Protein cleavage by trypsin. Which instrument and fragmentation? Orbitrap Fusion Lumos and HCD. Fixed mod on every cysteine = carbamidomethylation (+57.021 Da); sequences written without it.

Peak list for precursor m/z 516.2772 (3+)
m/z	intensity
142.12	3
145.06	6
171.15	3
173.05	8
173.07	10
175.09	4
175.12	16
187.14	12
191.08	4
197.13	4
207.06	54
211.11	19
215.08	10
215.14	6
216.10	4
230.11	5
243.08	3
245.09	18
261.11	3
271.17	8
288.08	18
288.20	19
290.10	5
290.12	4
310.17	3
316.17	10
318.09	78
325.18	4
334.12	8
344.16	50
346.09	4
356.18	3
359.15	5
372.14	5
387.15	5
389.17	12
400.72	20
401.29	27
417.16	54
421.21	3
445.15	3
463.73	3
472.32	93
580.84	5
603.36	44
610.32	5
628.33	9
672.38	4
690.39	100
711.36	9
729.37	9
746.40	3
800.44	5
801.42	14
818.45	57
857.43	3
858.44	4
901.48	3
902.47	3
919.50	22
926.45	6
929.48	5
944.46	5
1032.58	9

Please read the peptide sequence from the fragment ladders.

The precursor at m/z 516.2772 with charge 3+ has a neutral mass of 1545.810 Da.

Stepping through the y ions from the C-terminus, beginning from water plus a proton (19.018):
y1 175.12: +156.10 = R
y2 288.20: +113.08 = L/I
y3 401.29: +113.09 = L/I
y4 472.32: +71.03 = A
y5 603.36: +131.04 = M
y6 690.39: +87.03 = S
y7 818.45: +128.06 = Q
y8 919.50: +101.05 = T
y9 1032.58: +113.08 = L/I
From the final y ion to the whole peptide (MH+): 514.24 = a gap, not read here

Series: b; read from: N-terminus; start: a proton (1.007):
b2 173.05: +172.04 = a gap that may be D + G (this step gives no order)
b3 288.08: +115.03 = D
b4 387.15: +99.07 = V
b6 628.33: +241.18 = a gap that may be K + L/I (this step gives no order)
b7 729.37: +101.04 = T
b8 857.43: +128.06 = Q
b9 944.46: +87.03 = S

Given the precursor mass, the b ion at 387.15 and the y ion at 1032.58 break bonds that are 128.09 apart: K

Combined: [172.04 Da]DVKLTQSMALLR. These steps give only the mass of each gap. Leu and Ile weigh the same, so both are written L.

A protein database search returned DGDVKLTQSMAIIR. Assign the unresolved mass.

172.04 = DG (calculated 172.048)
Its calculated mass is 1545.818 Da, and the precursor gives 1545.810.

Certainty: high
Labelled peaks: {"175.12": "y1", "288.20": "y2", "401.29": "y3", "472.32": "y4", "603.36": "y5", "690.39": "y6", "818.45": "y7", "919.50": "y8", "1032.58": "y9", "580.84": "y10++", "173.05": "b2", "288.08": "b3", "387.15": "b4", "628.33": "b6", "729.37": "b7", "857.43": "b8", "944.46": "b9", "271.17": "y2-NH3", "672.38": "y6-H2O", "800.44": "y7-H2O", "801.42": "y7-NH3", "400.72": "y7-H2O++", "901.48": "y8-H2O", "902.47": "y8-NH3", "610.32": "b6-H2O", "711.36": "b7-H2O", "356.18": "b7-H2O++", "926.45": "b9-H2O", "463.73": "b9-H2O++", "145.06": "a2", "359.15": "a4", "187.14": "int. LT-CO", "197.13": "int. LT-H2O", "215.14": "int. LT", "216.10": "int. QS", "230.11": "int. TQ", "290.12": "int. SMA", "316.17": "int. MAI"}